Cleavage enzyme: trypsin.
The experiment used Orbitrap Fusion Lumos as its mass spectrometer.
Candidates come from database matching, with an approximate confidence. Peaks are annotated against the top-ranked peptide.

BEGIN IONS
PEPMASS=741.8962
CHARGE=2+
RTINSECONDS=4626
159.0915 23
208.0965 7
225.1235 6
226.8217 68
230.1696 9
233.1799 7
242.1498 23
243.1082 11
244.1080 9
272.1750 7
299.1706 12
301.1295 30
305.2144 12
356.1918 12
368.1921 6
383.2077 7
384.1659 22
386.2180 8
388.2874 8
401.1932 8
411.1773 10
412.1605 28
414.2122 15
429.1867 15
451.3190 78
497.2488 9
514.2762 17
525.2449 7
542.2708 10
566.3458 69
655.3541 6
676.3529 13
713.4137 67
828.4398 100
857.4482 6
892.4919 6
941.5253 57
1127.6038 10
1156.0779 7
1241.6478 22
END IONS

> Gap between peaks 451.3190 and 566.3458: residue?
The spacing comes out at 115.0268. That corresponds to aspartate (D), residue mass 115.0269.

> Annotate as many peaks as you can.
451.3190,y1
566.3458,y2
713.4137,y3
828.4398,y4
941.5253,y5
1127.6038,y6
1241.6478,y8
242.1498,b2
299.1706,b3
356.1918,b4
542.2708,b5
655.3541,b6
676.3529,y9-H2O^2
225.1235,b2-NH3
525.2449,b5-NH3
514.2762,a5
243.1082,int QGG
244.1080,int GW
301.1295,int GGW
414.2122,int GGWL
429.1867,int QGGW
159.0915,immonium W
305.2144,cleaved tag

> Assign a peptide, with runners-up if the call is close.
- IQGGWLDFDK[+304.2071] | very high, 99%

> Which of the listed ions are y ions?
y1, y2, y3, y4, y5, y6 and y8.

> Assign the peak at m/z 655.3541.
Peak m/z 655.3541 -> b6: the first 6 residues (IQGGWL), charge 1+.

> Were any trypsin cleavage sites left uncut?
There are none.

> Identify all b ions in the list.
b2, b3, b4, b5 and b6.